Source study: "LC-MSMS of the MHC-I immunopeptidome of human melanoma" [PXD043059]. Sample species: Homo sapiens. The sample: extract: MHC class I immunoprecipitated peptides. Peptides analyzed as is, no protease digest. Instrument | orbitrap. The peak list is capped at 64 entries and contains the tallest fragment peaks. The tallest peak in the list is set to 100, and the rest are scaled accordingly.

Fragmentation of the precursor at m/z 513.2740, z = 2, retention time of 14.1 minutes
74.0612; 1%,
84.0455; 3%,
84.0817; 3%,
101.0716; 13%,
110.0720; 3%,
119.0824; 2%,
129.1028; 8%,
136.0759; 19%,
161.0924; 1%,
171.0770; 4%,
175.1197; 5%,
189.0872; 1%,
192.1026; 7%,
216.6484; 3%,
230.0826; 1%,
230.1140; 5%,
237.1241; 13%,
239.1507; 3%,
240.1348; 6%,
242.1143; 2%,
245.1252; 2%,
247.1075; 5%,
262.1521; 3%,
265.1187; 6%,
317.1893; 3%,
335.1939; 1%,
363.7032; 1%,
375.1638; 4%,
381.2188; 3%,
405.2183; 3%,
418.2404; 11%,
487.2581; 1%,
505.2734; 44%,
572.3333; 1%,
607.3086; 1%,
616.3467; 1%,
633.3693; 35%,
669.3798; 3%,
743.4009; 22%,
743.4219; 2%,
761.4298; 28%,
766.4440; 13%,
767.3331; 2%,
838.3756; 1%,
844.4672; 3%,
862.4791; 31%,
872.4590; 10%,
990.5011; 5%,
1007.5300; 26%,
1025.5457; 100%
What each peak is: 175.1197 y1, 262.1521 y2, 418.2404 y4, 505.2734 y5, 633.3693 y6, 317.1893 y6++, 761.4298 y7, 381.2188 y7++, 862.4791 y8, 265.1187 b2, 245.1252 y2-NH3, 616.3467 y6-NH3, 743.4219 y7-H2O, 844.4672 y8-H2O, 247.1075 b2-H2O, 375.1638 b3-H2O, 237.1241 a2, 1025.5457 precursor, 230.1140 TQ internal, 74.0612 immonium T, 84.0455 immonium Q-NH3, 84.0817 immonium K-NH3, 101.0716 immonium Q, 136.0759 immonium Y
Top candidate: YTQKSGVSR
Probability: 0.99
PTMs: none
Molecular formula: C43H72N14O15
Precursor mass error: +3.2 ppm
Intensity explained: 72%
Bonds covered: 7 of 8
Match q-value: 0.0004
Protein match: U3 small nucleolar RNA-associated protein 25 homolog (UTP25, Q68CQ4)
Location: 644-652
Species: Homo sapiens